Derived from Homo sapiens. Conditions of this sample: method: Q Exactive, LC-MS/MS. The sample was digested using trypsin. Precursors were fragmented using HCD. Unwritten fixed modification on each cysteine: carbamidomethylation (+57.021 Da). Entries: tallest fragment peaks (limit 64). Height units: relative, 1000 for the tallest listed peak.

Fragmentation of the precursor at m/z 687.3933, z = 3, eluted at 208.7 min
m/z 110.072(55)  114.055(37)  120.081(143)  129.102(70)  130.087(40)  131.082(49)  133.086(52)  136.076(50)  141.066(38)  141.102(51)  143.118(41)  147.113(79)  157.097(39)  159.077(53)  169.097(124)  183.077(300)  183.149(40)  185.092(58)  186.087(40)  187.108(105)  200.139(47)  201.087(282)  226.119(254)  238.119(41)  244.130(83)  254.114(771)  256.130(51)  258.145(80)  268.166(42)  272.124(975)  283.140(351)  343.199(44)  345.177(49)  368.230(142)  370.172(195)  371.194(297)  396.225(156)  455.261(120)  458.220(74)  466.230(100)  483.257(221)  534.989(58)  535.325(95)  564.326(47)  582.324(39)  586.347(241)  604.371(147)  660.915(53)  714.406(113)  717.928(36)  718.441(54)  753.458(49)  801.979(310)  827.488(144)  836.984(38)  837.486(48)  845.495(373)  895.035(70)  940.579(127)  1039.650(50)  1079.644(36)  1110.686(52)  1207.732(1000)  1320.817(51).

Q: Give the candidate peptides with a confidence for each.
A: {"(ac)-ASAVSPANLPAVLLQPRWK": "confident"}

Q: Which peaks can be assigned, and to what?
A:
* 114.06 = b1
* 129.10 = y1-H2O
* 130.09 = y1-NH3
* 131.08 = int. SA-CO
* 141.07 = int. SA-H2O
* 141.10 = int. PA-CO
* 147.11 = y1
* 157.10 = int. SP-CO
* 159.08 = int. SA
* 169.10 = int. PA
* 183.08 = b2-H2O
* 185.09 = int. SP
* 186.09 = int. AN
* 187.11 = int. VS
* 201.09 = b2
* 226.12 = int. QP
* 238.12 = int. SPA-H2O
* 244.13 = a3
* 254.11 = b3-H2O
* 256.13 = int. SPA
* 258.15 = int. SAV
* 268.17 = int. PAV
* 272.12 = b3
* 283.14 = int. PAN
* 343.20 = a4
* 345.18 = int. SAVS
* 370.17 = int. SPAN
* 371.19 = b4
* 396.23 = int. PANL
* 458.22 = b5
* 586.35 = y4
* 604.37 = y10^2
* 660.92 = y11^2
* 714.41 = y5
* 717.93 = y12^2
* 753.46 = y13^2
* 801.98 = y14^2
* 827.49 = y6
* 836.98 = y15-NH3^2
* 837.49 = y15-NH3^2+i
* 845.50 = y15^2
* 895.04 = y16^2
* 940.58 = y7
* 1039.65 = y8
* 1110.69 = y9
* 1207.73 = y10
* 1320.82 = y11

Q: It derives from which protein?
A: Host cell factor 1 (HCFC1, P51610), residues 2 to 20.

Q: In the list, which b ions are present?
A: b1, b2, b3, b4 and b5.

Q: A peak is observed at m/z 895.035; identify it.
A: You are looking at y16^2 at m/z 895.035, which corresponds to the last 16 residues (VSPANLPAVLLQPRWK), charge 2+.